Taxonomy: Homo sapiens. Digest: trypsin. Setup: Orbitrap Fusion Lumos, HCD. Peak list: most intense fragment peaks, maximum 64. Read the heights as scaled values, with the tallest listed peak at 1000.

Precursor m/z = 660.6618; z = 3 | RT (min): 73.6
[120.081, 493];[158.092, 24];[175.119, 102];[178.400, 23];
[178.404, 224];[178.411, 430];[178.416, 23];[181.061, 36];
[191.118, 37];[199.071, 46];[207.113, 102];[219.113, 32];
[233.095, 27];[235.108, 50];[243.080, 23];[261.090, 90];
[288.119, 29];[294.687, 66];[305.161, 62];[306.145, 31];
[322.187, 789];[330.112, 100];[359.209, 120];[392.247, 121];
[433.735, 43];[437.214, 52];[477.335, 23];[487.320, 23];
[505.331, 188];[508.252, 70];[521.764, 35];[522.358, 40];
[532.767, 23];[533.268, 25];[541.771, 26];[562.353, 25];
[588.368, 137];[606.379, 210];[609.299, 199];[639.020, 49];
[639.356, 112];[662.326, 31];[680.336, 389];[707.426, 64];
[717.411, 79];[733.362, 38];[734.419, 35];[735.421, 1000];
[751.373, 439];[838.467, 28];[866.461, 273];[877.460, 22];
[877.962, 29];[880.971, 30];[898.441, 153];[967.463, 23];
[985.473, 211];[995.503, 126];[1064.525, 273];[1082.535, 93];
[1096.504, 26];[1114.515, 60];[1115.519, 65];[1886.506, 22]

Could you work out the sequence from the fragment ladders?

Precursor m/z = 660.6618, charge = 3+, neutral mass = 1978.964 Da.

The y series is read from the C-terminus and starts from water plus a proton (19.018):
y1 175.119: +156.101 = R
y2 322.187: +147.068 = F
y3 437.214: +115.027 = D
y4 508.252: +71.038 = A
y5 609.299: +101.047 = T
y6 680.336: +71.037 = A
y7 751.373: +71.037 = A
y8 898.441: +147.068 = F
y9 985.473: +87.032 = S
y10 1114.515: +129.042 = E
MH+ minus the last y ion: 865.46 = a gap that this step does not resolve

b series, reading in from the N-terminus, initial value a proton (1.007):
b1 392.247: +391.240 = S with the terminal +304.21
b2 505.331: +113.084 = L/I
b3 606.379: +101.048 = T
b4 735.421: +129.042 = E
b5 866.461: +131.040 = M
b6 995.503: +129.042 = E
b7 1082.535: +87.032 = S

The matching sequence is (+304.21)-SITEMESFAATADFR, which has a calculated mass of 1978.963 Da. The steps do not tell L from I, so the letters chosen there are not shown by the ladders.

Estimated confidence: 0.99
Peak identities:
120.081,imm F
158.092,y1-NH3
175.119,y1
207.113,int. SF-CO
219.113,y3++
233.095,int. EM-CO
235.108,int. SF
243.080,int. EM-H2O
261.090,int. EM
288.119,int. TAD
305.161,y2-NH3
306.145,int. SFA
322.187,y2
392.247,b1
437.214,y3
477.335,a2
487.320,b2-H2O
505.331,b2
508.252,y4
588.368,b3-H2O
606.379,b3
609.299,y5
662.326,y6-H2O
680.336,y6
707.426,a4
717.411,b4-H2O
733.362,y7-H2O
735.421,b4
751.373,y7
838.467,a5
866.461,b5
898.441,y8
967.463,y9-H2O
985.473,y9
995.503,b6
1064.525,b7-H2O
1082.535,b7
1096.504,y10-H2O
1114.515,y10
1115.519,y10 isotope